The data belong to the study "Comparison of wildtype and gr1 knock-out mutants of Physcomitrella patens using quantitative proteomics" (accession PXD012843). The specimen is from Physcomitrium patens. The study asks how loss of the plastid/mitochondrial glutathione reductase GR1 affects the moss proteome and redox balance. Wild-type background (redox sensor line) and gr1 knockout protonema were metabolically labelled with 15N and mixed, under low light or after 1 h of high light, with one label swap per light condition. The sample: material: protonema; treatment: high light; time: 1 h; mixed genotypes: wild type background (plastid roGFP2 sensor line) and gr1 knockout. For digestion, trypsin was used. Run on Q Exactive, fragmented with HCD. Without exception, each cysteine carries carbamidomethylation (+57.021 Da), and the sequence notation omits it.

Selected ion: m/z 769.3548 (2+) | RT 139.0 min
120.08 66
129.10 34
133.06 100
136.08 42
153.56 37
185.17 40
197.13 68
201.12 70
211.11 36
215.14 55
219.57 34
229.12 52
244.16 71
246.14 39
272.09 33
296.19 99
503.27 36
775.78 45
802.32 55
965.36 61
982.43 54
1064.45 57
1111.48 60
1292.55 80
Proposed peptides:
1. DSGAGNHYYVIDIN | 90%
Mods: none
Formula: C67H96N18O24
Residues the ladder does not order: D1-Y8, I11-D12
Peak labels: 133.06 = y1 | 136.08 = Imm-Y | 229.12 = y2-NH3 | 246.14 = y2 | 802.32 = b8 | 965.36 = b9 | 1064.45 = b10 | 1292.55 = b12